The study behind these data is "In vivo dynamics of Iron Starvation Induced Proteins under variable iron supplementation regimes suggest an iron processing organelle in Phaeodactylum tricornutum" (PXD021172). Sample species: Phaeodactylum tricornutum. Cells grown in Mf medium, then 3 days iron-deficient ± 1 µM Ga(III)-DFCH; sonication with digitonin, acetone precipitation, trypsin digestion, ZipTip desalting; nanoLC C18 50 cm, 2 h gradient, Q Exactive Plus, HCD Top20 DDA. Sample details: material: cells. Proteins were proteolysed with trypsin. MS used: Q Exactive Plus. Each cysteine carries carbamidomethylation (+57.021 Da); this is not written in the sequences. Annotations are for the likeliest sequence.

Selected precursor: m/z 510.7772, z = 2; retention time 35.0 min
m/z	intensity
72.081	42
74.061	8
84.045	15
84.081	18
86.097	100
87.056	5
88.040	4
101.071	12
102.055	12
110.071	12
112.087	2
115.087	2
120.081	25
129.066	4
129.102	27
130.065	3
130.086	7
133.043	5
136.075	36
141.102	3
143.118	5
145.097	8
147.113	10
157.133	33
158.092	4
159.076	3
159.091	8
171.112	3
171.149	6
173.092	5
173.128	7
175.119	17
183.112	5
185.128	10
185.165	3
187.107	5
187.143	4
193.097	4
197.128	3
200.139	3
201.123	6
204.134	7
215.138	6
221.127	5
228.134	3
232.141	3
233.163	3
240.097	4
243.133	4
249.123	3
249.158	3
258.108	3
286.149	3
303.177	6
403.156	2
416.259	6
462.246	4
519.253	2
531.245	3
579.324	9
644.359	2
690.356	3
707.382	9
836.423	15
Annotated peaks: 175.119 [y1], 303.177 [y2], 416.259 [y3], 579.324 [y4], 707.382 [y5], 836.423 [y6], 185.128 [b2], 158.092 [y1-NH3], 286.149 [y2-NH3], 690.356 [y5-NH3], 157.133 [a2], 215.138 [LE-CO internal], 240.097 [EQ-H2O internal], 243.133 [LE internal], 258.108 [EQ internal], 84.045 [imm. E-H2O], 86.097 [imm. L/I], 101.071 [imm. Q], 102.055 [imm. E], 112.087 [imm. R-NH3], 136.075 [imm. Y]
Proposed peptide: ALEQYLQR
Posterior probability: 99%
Lower-ranked matches: none close
Calculated monoisotopic mass: 1019.5400 Da
Precursor error: -0.1 ppm
Cleavages seen: 6 of 7
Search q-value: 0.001
Taxon: Phaeodactylum tricornutum
Measured neutral mass: 1019.540 Da
Order taken from the database: A1-L2